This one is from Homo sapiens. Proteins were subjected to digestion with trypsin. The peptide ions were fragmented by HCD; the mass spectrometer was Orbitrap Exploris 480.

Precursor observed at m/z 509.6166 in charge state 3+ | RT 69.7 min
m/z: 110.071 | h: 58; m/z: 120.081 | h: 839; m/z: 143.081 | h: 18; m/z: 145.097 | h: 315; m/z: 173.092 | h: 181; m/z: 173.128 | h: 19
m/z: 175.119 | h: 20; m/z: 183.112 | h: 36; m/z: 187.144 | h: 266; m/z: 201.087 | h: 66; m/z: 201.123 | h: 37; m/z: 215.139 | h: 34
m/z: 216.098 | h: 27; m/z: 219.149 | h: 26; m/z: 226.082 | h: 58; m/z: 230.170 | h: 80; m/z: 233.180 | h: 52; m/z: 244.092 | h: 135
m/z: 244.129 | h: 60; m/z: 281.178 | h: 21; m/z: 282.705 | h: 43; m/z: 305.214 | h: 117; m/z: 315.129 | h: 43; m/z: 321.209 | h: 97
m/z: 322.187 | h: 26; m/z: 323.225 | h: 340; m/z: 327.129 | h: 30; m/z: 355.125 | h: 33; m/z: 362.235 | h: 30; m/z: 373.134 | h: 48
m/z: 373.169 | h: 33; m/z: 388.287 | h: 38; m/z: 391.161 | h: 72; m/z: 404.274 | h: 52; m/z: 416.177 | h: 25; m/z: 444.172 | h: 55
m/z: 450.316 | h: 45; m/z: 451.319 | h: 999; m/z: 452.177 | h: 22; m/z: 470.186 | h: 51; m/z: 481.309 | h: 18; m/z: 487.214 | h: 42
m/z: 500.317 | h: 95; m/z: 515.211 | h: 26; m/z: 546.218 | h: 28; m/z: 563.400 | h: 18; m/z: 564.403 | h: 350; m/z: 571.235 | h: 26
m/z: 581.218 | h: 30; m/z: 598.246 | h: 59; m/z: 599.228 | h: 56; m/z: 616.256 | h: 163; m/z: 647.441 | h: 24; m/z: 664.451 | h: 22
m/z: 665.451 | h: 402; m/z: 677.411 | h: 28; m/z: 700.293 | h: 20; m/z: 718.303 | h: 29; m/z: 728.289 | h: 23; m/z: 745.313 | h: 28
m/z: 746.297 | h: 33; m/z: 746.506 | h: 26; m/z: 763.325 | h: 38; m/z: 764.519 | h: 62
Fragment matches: y1 451.319; imm. F 120.081; y3 665.451; y2 564.403; a2 145.097; internal TL-CO 187.144; b2 173.092; b6 616.256; internal EN 244.092; intact tag 305.214; internal NEF 391.161; internal AE 201.087; y4 764.519; b3 244.129; b6-H2O 598.246; internal EN-H2O 226.082; b6-NH3 599.228; internal AENE 444.172; b5-NH3 470.186; internal ENE 373.134; y2^2 282.705; internal AEN 315.129; b5 487.214; b7 763.325; internal VT 201.123; internal VT-H2O 183.112; internal TL 215.139; b7-NH3 746.297; internal ENE-H2O 355.125; b4 373.169; b7-H2O 745.313; internal EN-CO 216.098; y4-H2O 746.506; y3-H2O 647.441; internal VT-CO 173.128; internal AA 143.081
Rank 1: TAAENEFVTLK[TMTpro]
Match confidence: high
Also possible: none
PTMs: a TMTpro tag on K11
Chemical formula: C62[13C]7H112N14[15N]2O22
Theoretical neutral mass: 1525.8313 Da
Precursor mass error: -2.2 ppm
Explained intensity: 79%
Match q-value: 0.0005
Measured neutral mass: 1525.828 Da